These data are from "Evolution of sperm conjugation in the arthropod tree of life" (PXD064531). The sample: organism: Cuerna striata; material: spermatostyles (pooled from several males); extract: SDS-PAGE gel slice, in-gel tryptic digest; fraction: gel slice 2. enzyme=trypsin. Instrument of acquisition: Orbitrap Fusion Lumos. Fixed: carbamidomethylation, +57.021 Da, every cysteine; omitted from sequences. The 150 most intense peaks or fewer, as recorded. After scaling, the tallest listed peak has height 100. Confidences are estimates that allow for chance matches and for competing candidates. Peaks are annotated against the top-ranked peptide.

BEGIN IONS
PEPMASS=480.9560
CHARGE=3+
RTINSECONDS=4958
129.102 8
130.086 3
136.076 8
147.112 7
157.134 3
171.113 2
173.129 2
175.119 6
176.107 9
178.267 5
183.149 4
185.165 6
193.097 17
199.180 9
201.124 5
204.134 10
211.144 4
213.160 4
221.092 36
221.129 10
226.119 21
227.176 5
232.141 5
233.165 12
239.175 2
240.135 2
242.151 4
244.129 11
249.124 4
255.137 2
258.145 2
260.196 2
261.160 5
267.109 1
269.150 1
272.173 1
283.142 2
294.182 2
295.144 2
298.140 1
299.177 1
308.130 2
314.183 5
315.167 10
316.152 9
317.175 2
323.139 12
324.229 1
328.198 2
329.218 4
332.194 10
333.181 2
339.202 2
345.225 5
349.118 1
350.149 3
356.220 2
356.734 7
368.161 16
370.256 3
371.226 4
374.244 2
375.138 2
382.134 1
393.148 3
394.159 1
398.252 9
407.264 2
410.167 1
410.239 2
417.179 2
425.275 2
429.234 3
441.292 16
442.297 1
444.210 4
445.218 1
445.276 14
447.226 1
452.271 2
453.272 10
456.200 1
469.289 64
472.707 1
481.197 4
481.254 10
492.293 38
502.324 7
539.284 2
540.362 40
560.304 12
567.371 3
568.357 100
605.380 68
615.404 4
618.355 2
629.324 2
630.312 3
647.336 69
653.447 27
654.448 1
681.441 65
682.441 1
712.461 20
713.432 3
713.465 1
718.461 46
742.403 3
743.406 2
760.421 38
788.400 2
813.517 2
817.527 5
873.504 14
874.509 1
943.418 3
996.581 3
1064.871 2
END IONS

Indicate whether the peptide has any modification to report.
None to report.

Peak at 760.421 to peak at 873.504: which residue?
Taking the difference yields 113.083, in agreement with leucine or isoleucine (L/I), residue mass 113.084.

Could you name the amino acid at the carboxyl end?
K = lysine.

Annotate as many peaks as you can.
147.112,y1
204.134,y2
332.194,y3
445.276,y4
560.304,y5
647.336,y6
760.421,y7
873.504,y8
398.252,b4
469.289,b5
568.357,b6
681.441,b7
996.581,b10
129.102,y1-H2O
130.086,y1-NH3
314.183,y3-H2O
315.167,y3-NH3
629.324,y6-H2O
630.312,y6-NH3
742.403,y7-H2O
370.256,a4
441.292,a5
540.362,a6
653.447,a7
171.113,int. AV
173.129,int. IS-CO
185.165,int. VL-CO
199.180,int. LI-CO
201.124,int. IS
213.160,int. VL
227.176,int. LI
242.151,int. LQ
298.140,int. ISD-H2O
316.152,int. ISD
429.234,int. LISD
444.210,int. SDLQ
442.297,a5 M+1
654.448,a7 M+1
682.441,b7 M+1
743.406,y7-H2O M+1
874.509,y8 M+1

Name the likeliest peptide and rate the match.
RAAVAVLISDLQGK, 0.99

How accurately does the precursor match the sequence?
A theoretical m/z of 480.9559 puts the error at +0.1 ppm.

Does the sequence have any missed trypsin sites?
Yes: after R1 (1 in all).

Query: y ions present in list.
y1, y2, y3, y4, y5, y6, y7 and y8.

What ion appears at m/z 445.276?
The ion y4 gives the peak at m/z 445.276; it corresponds to the last 4 residues (LQGK), charge 1+.